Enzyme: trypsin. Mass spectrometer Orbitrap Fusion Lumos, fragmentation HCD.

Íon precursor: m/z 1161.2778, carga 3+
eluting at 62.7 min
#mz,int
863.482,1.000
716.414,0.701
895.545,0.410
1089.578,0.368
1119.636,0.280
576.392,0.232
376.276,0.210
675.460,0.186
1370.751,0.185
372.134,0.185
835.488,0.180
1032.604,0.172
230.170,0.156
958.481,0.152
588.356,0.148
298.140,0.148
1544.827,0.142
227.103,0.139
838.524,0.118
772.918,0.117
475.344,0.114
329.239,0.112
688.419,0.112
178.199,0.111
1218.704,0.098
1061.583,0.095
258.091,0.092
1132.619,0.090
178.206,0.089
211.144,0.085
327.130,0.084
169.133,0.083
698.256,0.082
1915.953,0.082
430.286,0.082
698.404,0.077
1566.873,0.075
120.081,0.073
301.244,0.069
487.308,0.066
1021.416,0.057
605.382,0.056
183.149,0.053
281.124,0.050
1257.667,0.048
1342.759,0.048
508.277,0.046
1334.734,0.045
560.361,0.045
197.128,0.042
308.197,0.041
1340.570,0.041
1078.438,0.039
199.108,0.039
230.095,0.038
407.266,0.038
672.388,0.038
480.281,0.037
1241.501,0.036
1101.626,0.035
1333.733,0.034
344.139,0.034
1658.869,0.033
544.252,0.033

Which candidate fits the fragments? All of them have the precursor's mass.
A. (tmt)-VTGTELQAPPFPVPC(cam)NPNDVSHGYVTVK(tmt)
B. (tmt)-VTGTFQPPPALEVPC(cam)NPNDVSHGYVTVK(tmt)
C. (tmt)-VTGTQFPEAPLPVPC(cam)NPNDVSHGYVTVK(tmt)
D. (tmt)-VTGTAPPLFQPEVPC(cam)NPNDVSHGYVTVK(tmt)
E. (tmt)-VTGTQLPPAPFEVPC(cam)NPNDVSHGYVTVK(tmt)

Option C.

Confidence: secure, 99%
Interpreted peaks: 863.482 = b(6), 716.414 = b(5), 895.545 = y(6), 1089.578 = b(8), 1119.636 = y(8), 576.392 = y(3), 376.276 = y(1), 675.460 = y(4), 1370.751 = b(11), 372.134 = internal PC(cam)N, 835.488 = a(6), 1032.604 = y(7), 230.170 = intact tag, 958.481 = y(15)++, 588.356 = b(4), 298.140 = internal PEA, 1544.827 = y(12), 227.103 = internal PE, 838.524 = y(5), 772.918 = y(12)++, 475.344 = y(2), 329.239 = b(1), 688.419 = a(5), 1218.704 = y(9), 1061.583 = a(8), 258.091 = internal PC(cam), 211.144 = internal PL, 327.130 = internal PND, 169.133 = internal PV-CO, 698.256 = internal PC(cam)NPND, 1915.953 = y(15), 430.286 = b(2), 698.404 = b(5)-H2O, 1566.873 = b(13), 120.081 = immonium F, 301.244 = a(1), 487.308 = b(3), 183.149 = internal PL-CO, 1257.667 = b(10), 1342.759 = a(11), 508.277 = internal PEAPL, 1334.734 = y(10) isotope, 560.361 = a(4), 197.128 = internal PV, 308.197 = internal PLP, 199.108 = internal PE-CO, 230.095 = internal PC(cam)-CO, 407.266 = internal PLPV, 1101.626 = y(8)-H2O, 1333.733 = y(10), 1658.869 = y(13)